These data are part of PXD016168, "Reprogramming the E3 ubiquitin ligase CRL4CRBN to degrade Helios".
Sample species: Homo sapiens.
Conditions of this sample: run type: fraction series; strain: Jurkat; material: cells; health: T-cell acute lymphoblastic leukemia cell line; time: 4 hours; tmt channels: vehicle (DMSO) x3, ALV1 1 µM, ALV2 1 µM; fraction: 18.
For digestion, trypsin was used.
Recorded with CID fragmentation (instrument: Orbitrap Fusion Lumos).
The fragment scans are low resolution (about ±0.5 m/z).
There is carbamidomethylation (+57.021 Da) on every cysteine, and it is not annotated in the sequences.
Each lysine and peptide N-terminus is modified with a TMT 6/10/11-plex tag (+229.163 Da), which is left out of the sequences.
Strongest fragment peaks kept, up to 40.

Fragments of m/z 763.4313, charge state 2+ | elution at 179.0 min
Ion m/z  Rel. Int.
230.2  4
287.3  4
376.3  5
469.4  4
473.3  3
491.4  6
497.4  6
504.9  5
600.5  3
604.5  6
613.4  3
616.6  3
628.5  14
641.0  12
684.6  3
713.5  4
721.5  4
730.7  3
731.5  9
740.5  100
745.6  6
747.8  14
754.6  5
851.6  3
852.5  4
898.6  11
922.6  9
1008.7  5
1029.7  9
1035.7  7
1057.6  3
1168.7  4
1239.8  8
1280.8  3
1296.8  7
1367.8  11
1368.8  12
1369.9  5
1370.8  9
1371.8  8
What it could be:
1) GPLMMYIS(fo)K [0.90]
Theoretical neutral mass: 1524.8450 Da | Matched intensity: 32% | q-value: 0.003 | Protein: Elongation factor 2 (EEF2, P13639) | Order taken from the database: P2-L3, M5-Y6
Interpreted peaks:
b4+	628.5
y5+	898.6
b6+	922.6
y6+	1029.7
a5+	731.5
y8+	1239.8
b7+	1035.7
y3+	604.5
y2+	491.4
b3+	497.4
precursor-H2O++	754.6
y1+	376.3
b1+	287.3
a3+	469.4
a4+	600.5
y2-H2O+	473.3